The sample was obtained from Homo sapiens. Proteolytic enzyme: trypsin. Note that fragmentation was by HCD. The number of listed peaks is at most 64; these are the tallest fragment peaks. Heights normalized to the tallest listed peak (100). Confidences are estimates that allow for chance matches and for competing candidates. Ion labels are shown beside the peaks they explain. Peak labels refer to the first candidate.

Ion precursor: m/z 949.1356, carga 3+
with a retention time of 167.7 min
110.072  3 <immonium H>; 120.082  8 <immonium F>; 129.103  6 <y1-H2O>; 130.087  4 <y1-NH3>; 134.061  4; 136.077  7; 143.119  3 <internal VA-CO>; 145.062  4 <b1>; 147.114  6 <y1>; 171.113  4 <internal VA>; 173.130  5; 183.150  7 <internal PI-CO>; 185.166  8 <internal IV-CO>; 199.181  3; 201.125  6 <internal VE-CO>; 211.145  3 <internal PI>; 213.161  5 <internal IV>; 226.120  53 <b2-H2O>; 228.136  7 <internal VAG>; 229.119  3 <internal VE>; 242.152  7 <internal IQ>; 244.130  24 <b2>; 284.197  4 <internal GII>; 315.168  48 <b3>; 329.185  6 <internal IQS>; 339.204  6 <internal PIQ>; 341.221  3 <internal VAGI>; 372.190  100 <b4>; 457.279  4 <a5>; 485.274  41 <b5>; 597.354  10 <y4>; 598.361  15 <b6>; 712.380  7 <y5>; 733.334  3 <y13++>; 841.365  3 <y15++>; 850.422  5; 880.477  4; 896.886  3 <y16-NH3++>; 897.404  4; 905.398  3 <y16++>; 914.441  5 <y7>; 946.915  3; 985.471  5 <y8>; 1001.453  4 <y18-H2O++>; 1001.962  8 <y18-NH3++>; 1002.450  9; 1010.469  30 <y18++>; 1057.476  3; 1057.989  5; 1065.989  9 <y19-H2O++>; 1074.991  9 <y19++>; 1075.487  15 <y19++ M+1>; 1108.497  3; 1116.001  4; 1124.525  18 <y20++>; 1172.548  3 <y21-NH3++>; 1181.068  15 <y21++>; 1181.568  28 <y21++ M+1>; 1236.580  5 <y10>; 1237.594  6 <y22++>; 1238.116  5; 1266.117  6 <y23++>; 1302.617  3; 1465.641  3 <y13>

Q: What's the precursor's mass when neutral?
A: 2844.385 Da, obtained as 3 × (m/z − 1.00728).

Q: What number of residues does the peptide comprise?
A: It contains 26 residues.

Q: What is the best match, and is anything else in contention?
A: (+43.01)-TVAGIIVEPIQSEGGDNHASDDFFRK
Estimated probability: 0.99

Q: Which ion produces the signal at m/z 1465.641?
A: m/z 1465.641 is labelled y13, which refers to the last 13 residues (GGDNHASDDFFRK), charge 1+.